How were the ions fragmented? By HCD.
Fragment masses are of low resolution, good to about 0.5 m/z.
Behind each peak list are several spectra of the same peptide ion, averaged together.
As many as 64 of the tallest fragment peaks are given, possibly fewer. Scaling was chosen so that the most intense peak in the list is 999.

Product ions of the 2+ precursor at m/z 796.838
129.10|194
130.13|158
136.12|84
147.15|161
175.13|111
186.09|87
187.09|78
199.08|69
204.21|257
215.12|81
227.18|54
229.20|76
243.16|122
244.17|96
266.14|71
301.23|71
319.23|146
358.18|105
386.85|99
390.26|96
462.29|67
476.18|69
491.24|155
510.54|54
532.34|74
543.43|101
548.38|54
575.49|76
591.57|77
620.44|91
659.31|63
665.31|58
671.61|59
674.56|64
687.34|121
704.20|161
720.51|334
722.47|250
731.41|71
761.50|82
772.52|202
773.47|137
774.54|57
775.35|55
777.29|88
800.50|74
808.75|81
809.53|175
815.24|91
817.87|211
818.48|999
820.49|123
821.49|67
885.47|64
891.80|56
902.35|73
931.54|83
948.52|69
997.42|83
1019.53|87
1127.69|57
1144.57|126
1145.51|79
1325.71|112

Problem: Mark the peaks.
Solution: y1-18 (129.10), y1 (147.15), y2-18 (186.09), y2 (204.21), b2-18 (229.20), y3-18 (301.23), y3 (319.23), y4 (390.26), y5 (491.24), y10^2 (543.43), y6 (620.44), y13-18^2 (722.47), y13^2 (731.41), y8 (820.49), y8 13C (821.49), y9-17 (931.54), y9 (948.52)

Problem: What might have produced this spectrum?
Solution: MDTC(cam)HQSIETADGK
Certainty: 99%

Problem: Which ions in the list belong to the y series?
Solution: y1, y2, y3, y4, y5, y6, y8, y9, y10 and y13.

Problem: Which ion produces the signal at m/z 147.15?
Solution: mz=147.15; ion=y1; description=the last residue (K), charge 1+